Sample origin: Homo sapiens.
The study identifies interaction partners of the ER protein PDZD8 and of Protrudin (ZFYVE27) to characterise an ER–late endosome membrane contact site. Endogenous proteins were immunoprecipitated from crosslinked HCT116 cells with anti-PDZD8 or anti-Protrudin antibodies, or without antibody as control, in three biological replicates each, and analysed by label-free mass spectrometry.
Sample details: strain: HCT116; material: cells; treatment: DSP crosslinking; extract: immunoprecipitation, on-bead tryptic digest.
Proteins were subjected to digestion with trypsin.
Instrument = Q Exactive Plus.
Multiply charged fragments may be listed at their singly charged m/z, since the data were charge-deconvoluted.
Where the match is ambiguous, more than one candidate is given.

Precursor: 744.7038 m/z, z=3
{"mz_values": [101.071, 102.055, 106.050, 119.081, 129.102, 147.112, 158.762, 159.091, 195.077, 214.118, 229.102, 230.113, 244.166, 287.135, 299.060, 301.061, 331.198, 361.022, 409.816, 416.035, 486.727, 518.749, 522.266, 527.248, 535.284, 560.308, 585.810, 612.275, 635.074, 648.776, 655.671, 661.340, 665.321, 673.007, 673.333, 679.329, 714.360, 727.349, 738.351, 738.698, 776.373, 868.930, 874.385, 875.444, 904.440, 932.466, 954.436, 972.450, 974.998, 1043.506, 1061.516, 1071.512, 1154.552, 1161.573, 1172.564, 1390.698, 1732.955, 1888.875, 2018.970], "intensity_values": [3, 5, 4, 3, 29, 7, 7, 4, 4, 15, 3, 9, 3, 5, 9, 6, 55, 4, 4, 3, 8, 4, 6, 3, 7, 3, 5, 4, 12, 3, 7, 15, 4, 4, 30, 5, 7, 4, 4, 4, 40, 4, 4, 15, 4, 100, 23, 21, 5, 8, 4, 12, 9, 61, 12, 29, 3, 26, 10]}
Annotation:
y1 147.112
y3 331.198
y5 560.308
y6 661.340
y7 776.373
y8 875.444
y9 932.466
y11 1161.573
y19 2018.970
b2 214.118
b6 714.360
b9 972.450
b9^2 486.727
b10 1071.512
b11 1172.564
b13^2 679.329
b20^2 1043.506
y1-18 129.102
b9-18 954.436
b11-18 1154.552
precursor-18^3 738.698
internal TQ 230.113
internal TQG 287.135
imm(Q) 101.071
imm(W) 159.091
Interpretation: VNWKADGNSVTQGVDTTQPSK
Conf.: confident
Share of listed intensity explained: 68%
Cleavages seen: 12 of 20
Precursor neutral mass: 2231.090 Da
Residues the ladder does not order: V1-N2, W3-D6, G7-S9, T17-Q18, P19-S20